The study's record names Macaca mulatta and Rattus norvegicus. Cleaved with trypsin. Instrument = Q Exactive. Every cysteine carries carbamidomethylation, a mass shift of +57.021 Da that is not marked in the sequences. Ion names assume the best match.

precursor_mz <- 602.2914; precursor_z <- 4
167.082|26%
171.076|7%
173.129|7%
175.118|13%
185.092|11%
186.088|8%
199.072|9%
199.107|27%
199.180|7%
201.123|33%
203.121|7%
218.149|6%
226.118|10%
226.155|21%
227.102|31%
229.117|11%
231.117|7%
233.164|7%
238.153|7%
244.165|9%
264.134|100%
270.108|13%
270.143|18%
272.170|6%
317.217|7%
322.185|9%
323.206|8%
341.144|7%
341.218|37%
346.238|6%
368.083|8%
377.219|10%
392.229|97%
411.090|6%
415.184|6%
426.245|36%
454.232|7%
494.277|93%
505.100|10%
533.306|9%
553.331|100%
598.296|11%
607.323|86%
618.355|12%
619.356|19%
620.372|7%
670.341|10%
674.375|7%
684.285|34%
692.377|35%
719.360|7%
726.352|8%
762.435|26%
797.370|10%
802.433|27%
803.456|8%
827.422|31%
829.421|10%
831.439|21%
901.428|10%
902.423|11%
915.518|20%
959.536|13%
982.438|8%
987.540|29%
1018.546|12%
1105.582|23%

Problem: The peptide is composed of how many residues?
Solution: The peptide has 22 residues.

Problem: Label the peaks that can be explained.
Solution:
175.118 → y1 +R
272.170 → y2 +P
426.245 → y4 +PG
762.435 → y7 +HAK
987.540 → y9 +PQ
494.277 → y9++
607.323 → y11++ +PE
692.377 → y13++ +GL
368.083 → b3 +S(ph)EA
199.072 → b2-H3PO4
270.108 → b3-H3PO4
341.144 → b4-H3PO4
454.232 → b5-H3PO4
684.285 → b7-H3PO4
797.370 → b8-H3PO4
982.438 → b10-H3PO4
415.184 → internal-ALDD

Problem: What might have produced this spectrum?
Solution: S(ph)EAALDDLQGLPEPQHAKPGPR
Certainty: 99%

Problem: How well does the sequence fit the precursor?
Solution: Since the calculated m/z is 602.2917, the error works out to -0.5 ppm.